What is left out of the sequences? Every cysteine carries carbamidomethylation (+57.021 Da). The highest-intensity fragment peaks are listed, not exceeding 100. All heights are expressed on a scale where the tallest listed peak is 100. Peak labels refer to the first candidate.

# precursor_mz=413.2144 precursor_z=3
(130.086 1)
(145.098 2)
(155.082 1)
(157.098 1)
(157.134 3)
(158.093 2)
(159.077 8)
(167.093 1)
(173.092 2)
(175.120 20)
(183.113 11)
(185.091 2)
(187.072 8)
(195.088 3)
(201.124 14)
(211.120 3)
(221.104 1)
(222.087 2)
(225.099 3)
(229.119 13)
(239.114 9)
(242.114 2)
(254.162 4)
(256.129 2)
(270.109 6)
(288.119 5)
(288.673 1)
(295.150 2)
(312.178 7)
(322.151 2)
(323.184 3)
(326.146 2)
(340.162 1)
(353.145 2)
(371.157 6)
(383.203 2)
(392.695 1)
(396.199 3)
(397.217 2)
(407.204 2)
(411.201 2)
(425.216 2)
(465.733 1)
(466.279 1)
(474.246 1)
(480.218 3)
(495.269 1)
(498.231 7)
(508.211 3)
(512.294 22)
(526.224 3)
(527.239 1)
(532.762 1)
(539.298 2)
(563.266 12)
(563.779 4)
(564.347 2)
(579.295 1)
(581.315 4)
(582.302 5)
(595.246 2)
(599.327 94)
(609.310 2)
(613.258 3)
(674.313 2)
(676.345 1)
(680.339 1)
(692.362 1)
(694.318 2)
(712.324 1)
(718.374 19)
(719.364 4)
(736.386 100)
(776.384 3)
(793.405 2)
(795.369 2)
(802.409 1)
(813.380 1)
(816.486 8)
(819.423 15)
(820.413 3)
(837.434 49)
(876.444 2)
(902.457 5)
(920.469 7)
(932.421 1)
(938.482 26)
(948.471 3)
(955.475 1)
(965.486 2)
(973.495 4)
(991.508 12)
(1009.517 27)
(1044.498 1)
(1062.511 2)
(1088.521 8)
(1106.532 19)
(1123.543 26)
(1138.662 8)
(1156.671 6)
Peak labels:
mz,ion
175.120,y1
312.178,y2
512.294,y4
599.327,y5
736.386,y6
837.434,y7
938.482,y8
1009.517,y9
229.119,b2
158.093,y1-NH3
295.150,y2-NH3
396.199,y3-NH3
495.269,y4-NH3
581.315,y5-H2O
582.302,y5-NH3
718.374,y6-H2O
719.364,y6-NH3
819.423,y7-H2O
820.413,y7-NH3
920.469,y8-H2O
991.508,y9-H2O
1106.532,y10-H2O
201.124,a2
145.098,int(AT-CO)
155.082,int(AT-H2O)
159.077,int(DA-CO)
173.092,int(AT)
187.072,int(DA)
211.120,int(TH-CO)
221.104,int(TH-H2O)
225.099,int(HS)
239.114,int(TH)
270.109,int(DAT-H2O)
288.119,int(DAT)
322.151,int(TTH-H2O)
326.146,int(THS)
340.162,int(TTH)
411.201,int(ATTH)
425.216,int(THSV)
Candidates, best first:
1. LDATTHSVTHR: 99%
PTMs: none
Molecular formula: C51H84N18O18
Monoisotopic mass: 1236.6211 Da
Precursor error: +0.2 ppm
Intensity explained: 73%
Backbone bonds with an ion: 8 of 10
From protein: NudC domain-containing protein 1 (LOC113493680, A0A7E5VGN7)
Position in protein: 417-427
Taxon: Trichoplusia ni
Neutral mass: 1236.621 Da
Order taken from the database: L1-D2, V8-T9

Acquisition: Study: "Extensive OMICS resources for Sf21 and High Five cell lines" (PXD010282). The study covers Spodoptera frugiperda and Trichoplusia ni. Experimental condition: strain: High Five; material: cells; extract: tryptic peptides, high pH reversed-phase prefractionated; method: MaxQuant Andromeda peak list, HCD FTMS. Enzyme: trypsin. Fragment m/z values are singly charged equivalents where a charge could be assigned, and as recorded otherwise.